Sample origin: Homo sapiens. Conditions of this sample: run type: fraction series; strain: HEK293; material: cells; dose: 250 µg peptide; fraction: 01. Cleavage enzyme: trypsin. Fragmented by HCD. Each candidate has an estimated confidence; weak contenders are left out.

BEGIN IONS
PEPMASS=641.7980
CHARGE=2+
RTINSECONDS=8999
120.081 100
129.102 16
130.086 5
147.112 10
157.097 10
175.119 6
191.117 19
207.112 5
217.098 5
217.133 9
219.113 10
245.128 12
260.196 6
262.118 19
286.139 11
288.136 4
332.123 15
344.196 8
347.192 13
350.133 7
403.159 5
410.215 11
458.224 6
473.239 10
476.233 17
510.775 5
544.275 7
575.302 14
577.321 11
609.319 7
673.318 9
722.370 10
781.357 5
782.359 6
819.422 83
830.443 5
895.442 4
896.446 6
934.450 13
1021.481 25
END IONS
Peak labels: [(147.11, "y1"), (347.19, "y3"), (476.23, "y4"), (575.30, "y5"), (722.37, "y6"), (819.42, "y7"), (410.22, "y7++"), (934.45, "y8"), (1021.48, "y9"), (262.12, "b2"), (129.10, "y1-H2O"), (130.09, "y1-NH3"), (458.22, "y4-H2O"), (217.13, "int(PF-CO)"), (245.13, "int(PF)"), (332.12, "int(FSD-H2O)"), (344.20, "int(PFV)"), (350.13, "int(FSD)"), (473.24, "int(PFVE)"), (544.28, "int(PFVEA)"), (673.32, "int(PFVEAE)"), (120.08, "F immonium")]
Putative IDs:
1. (carb)-AFSDPFVEAEK: almost certain
PTMs: carbamylation on the N-terminus
Calculated mass: 1281.5877 Da
Mass error: -4.9 ppm
Share of listed intensity explained: 77%
Bonds covered: 8 of 10
Taxon: Homo sapiens
Precursor neutral mass: 1281.581 Da
Residues the ladder does not order: A1-F2, A9-E10